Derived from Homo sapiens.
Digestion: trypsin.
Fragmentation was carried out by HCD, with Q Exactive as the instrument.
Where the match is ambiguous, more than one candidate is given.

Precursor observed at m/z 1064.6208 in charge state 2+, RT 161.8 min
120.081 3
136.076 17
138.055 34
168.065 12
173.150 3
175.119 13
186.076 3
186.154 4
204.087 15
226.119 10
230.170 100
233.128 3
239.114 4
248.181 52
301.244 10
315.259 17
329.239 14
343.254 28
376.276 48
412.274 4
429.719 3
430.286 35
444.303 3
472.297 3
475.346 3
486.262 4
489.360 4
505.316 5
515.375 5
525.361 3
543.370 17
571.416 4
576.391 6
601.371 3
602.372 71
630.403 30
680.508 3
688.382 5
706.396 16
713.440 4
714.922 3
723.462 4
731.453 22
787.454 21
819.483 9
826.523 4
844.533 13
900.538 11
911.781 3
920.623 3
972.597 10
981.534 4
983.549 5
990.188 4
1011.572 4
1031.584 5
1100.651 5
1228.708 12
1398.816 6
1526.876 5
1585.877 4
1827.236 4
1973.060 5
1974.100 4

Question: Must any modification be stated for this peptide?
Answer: Yes, report a TMT 6/10/11-plex tag on the N-terminus and a TMT 6/10/11-plex tag on K15.

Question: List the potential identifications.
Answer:
1. (+229.16)-ISLSTLQQQLGQPEK(+229.16)	very high

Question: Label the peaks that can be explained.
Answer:
* 376.276 = y1
* 505.316 = y2
* 602.372 = y3
* 787.454 = y5
* 900.538 = y6
* 1585.877 = y12
* 343.254 = b1
* 430.286 = b2
* 543.370 = b3
* 630.403 = b4
* 731.453 = b5
* 844.533 = b6
* 972.597 = b7
* 1100.651 = b8
* 1228.708 = b9
* 1398.816 = b11
* 1526.876 = b12
* 1011.572 = y7-NH3
* 412.274 = b2-H2O
* 525.361 = b3-H2O
* 713.440 = b5-H2O
* 826.523 = b6-H2O
* 315.259 = a1
* 515.375 = a3
* 226.119 = internal QP
* 230.170 = cleaved tag

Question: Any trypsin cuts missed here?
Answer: None present.

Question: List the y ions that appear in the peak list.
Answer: y1, y2, y3, y5, y6 and y12.